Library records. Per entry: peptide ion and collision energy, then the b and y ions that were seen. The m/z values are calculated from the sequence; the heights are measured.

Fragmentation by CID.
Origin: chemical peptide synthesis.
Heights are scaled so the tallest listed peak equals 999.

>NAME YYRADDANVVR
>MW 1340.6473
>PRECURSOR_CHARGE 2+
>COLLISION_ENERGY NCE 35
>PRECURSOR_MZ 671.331
Product m/z,relative abundance,label
1167.543,160,b10
1068.474,110,b9
969.406,80,b8
859.427,200,y8
855.363,30,b7
788.390,70,y7
784.326,859,b6
589.799,10,y10++
558.336,999,y5
554.272,30,b4
534.741,20,b9++
508.268,30,y9++
487.299,40,y4
485.207,30,b8++
483.235,70,b3
373.256,10,y3
327.134,30,b2
274.187,20,y2
//

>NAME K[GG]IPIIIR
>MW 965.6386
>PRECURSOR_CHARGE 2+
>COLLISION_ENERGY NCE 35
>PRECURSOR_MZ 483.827
Product m/z,relative abundance,label
792.534,10,b6
679.450,20,b5
611.424,999,y5
401.287,20,y3
356.229,340,b2
288.203,20,y2
//

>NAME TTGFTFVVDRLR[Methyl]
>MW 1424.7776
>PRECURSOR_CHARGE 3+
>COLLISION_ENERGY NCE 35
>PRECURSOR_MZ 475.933
Product m/z,relative abundance,label
662.872,60,y11++
612.348,999,y10++
583.838,40,y9++
510.303,30,y8++
459.780,20,y7++
458.320,40,y3
386.245,10,y6++
203.103,70,b2
//

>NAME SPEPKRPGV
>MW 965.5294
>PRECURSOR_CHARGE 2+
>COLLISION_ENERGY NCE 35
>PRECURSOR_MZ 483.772
Product m/z,relative abundance,label
782.452,121,y7
695.383,61,b6
653.409,999,y6
556.357,40,y5
539.282,10,b5
440.256,242,y8++
428.262,81,y4
425.233,172,b8++
411.187,30,b4
391.730,30,y7++
327.208,131,y6++
314.135,212,b3
272.160,91,y3
185.092,121,b2
//

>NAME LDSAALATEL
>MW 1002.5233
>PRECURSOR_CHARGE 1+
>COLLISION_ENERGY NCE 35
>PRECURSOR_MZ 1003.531
Product m/z,relative abundance,label
890.447,50,y9
872.436,999,b9
775.420,30,y8
743.393,190,b8
688.388,20,y7
642.346,240,b7
617.350,30,y6
571.309,120,b6
546.313,50,y5
458.225,40,b5
//